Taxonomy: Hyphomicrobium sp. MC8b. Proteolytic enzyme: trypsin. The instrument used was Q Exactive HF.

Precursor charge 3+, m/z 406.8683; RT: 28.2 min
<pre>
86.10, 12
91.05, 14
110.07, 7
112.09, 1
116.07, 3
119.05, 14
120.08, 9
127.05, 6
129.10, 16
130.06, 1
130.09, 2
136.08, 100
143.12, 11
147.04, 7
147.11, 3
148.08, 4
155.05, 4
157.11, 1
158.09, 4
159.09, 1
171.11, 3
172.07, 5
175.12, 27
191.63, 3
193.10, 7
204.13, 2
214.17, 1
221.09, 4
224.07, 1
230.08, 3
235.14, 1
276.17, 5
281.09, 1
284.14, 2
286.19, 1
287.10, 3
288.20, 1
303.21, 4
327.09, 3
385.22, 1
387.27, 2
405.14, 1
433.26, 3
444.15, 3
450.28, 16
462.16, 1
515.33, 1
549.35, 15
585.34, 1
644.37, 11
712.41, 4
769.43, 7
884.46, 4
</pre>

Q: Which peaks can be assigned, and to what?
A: {"y1": 175.12, "y2": 303.21, "y3": 450.28, "y4": 549.35, "y5": 712.41, "y6": 769.43, "y6(2+)": 385.22, "y7": 884.46, "b2": 221.09, "y1-H2O": 157.11, "y1-NH3": 158.09, "y2-NH3": 286.19, "y3-NH3": 433.26, "a2": 193.10, "int GN": 172.07, "int ND": 230.08, "int FK": 276.17, "int GND": 287.10, "immonium R-NH3": 112.09, "immonium F": 120.08, "immonium Y": 136.08}

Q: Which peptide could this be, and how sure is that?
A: YGNDGYVFKR
Confidence: near certain, 99%

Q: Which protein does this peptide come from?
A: DNA gyrase subunit B (gyrB, A0A1I7MTM0, Hyphomicrobium facile), residues 670 to 679.

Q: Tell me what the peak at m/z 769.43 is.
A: Identity of m/z 769.43: y6 - the last 6 residues (GYVFKR), charge 1+.

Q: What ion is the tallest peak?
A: The ion immonium Y gives the peak at m/z 136.08; it corresponds to the immonium ion of tyrosine.